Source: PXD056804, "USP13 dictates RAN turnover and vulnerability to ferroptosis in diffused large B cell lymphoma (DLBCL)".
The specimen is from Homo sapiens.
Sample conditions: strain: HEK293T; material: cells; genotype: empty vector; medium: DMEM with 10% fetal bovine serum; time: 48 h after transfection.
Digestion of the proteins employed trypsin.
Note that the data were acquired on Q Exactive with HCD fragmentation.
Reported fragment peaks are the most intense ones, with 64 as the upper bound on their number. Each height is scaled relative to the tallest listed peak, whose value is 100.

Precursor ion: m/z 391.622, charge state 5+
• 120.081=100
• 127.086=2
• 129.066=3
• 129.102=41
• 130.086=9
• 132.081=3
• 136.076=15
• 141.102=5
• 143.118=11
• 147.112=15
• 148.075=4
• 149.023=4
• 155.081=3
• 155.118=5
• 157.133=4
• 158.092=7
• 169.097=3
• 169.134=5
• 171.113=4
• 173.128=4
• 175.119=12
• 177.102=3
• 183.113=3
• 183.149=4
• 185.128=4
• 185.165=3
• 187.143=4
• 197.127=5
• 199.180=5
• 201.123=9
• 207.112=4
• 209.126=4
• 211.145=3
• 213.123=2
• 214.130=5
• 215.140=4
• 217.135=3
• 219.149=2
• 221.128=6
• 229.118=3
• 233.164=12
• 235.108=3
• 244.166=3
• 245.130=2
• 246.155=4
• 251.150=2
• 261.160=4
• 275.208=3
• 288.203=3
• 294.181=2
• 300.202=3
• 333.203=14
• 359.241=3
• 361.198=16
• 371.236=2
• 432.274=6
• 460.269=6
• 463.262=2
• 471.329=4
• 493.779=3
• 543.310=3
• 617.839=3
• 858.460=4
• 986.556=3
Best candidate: RGFVFITFKEEEPVKK - 99%
PTMs: none
Molecular formula: C93H144N22O24
Explained intensity: 59%
Cleavages seen: 9 of 15
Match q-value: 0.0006
Source protein: Heterogeneous nuclear ribonucleoprotein A/B (HNRNPAB, Q99729)
Protein positions: 195-210
Measured neutral mass: 1953.074 Da
Residues the ladder does not order: R1-G2, F5-I6, T7-F8, P13-V14
Peak labels: 120.081: Imm-F; 129.102: y1-H2O+; 130.086: y1-NH3+; 147.112: y1+; 169.134: int. PV-CO; 187.143: int. IT-CO; 197.127: int. PV; 214.130: b2+; 215.140: int. IT; 233.164: int. FI-CO; 261.160: int. FI; 275.208: y2+; 333.203: a3+; 361.198: b3+; 432.274: a4+; 460.269: b4+; 471.329: y4+; 493.779: y8++; 617.839: y10++; 858.460: y7+; 986.556: y8+